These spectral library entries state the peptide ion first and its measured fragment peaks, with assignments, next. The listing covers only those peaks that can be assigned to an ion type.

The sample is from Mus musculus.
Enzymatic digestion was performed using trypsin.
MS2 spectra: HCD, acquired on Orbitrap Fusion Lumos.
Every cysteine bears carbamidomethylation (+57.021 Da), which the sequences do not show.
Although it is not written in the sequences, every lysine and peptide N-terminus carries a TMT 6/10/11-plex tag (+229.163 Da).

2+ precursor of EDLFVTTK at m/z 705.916
120.081	3	imm F
201.123	3	VT internal
229.118	3	DL internal
230.170	76	whole tag
331.218	12	a1
359.212	23	b1
376.275	30	y1
474.239	100	b2
477.323	25	y2
559.329	8	a3
578.370	46	y3
587.323	41	b3
677.439	22	y4
696.909	5	p-H2O^2+
716.385	3	b4-H2O
734.391	62	b4
805.464	8	a5
824.507	23	y5
833.460	37	b5
906.509	3	a6
916.496	9	b6-H2O
934.509	10	b6
937.592	22	y6
1017.545	3	b7-H2O
1035.552	5	b7
1052.618	9	y7
Certainty: 0.99

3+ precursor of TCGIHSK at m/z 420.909
110.071	25	imm H
218.059	2	CG internal
225.098	5	HS internal
230.170	51	whole tag
291.681	10	y3-H2O^2+
300.687	8	y3^2+
303.222	5	a1
331.218	11	b1
376.275	33	y1
399.709	2	b5^2+
445.296	4	y2-H2O
463.255	8	a2
463.307	100	y2
473.238	3	b2-H2O
491.248	32	b2
520.275	23	a3
548.270	86	b3
582.354	7	y3-H2O
600.366	15	y3
633.359	44	a4
661.354	28	b4
Certainty: 0.99